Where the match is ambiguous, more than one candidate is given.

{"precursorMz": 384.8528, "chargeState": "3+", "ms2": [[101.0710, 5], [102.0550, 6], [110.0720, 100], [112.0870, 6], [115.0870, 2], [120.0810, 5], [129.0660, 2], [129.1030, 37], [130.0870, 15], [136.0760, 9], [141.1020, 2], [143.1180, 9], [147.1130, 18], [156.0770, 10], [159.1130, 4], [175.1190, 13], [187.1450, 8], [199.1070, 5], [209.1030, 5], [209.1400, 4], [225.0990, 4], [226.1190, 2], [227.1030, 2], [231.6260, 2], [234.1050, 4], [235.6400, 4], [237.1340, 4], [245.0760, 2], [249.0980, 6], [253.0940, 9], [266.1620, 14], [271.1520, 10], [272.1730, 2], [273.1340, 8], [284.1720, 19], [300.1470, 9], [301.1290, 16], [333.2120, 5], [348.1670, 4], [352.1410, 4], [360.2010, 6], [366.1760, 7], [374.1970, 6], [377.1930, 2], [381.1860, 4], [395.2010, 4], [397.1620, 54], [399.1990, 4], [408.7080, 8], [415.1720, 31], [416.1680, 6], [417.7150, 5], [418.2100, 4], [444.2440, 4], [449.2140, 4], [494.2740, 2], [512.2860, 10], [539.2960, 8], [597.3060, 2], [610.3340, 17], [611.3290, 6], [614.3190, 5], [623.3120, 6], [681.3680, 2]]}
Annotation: 110.0720 is Imm-H | 397.1620 is b3-H2O | 129.1030 is y1-H2O | 415.1720 is b3 | 284.1720 is y2 | 147.1130 is y1 | 301.1290 is b2 | 130.0870 is y1-NH3 | 266.1620 is y2-H2O | 512.2860 is y4 | 253.0940 is internal DH | 136.0760 is Imm-Y | 273.1340 is a2 | 366.1760 is internal LDH | 102.0550 is Imm-E | 623.3120 is y5-H2O | 199.1070 is internal PE-CO | 381.1860 is y3-H2O | 399.1990 is y3 | 225.0990 is internal DH-CO | 494.2740 is y4-H2O | 227.1030 is internal PE
Proposed sequence: HYNPELDHK
Conf.: 0.99
Alternatives: nothing close
Modifications: none | Elemental formula: C51H73N15O16 | Precursor mass error: +0.5 ppm | Share of listed intensity explained: 63% | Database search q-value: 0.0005 | From protein: MFS phosphate transporter (NCU07375, Q7S2I7) | Residues: 591-599 | Protein's organism: Neurospora crassa | Residues whose order the peaks leave open: H1-Y2, P4-E5

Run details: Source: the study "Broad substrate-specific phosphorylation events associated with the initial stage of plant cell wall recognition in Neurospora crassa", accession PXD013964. This sample is of Neurospora crassa origin. Conditions of this sample: strain: FGSC 2489; genotype: wild type; medium: Vogel's salts, pre-grown on 2% sucrose; treatment: D-galacturonic acid + L-rhamnose; dose: 1 mM each; time: 2 minute. The enzyme used for digestion was trypsin. The instrument in this experiment was Q Exactive.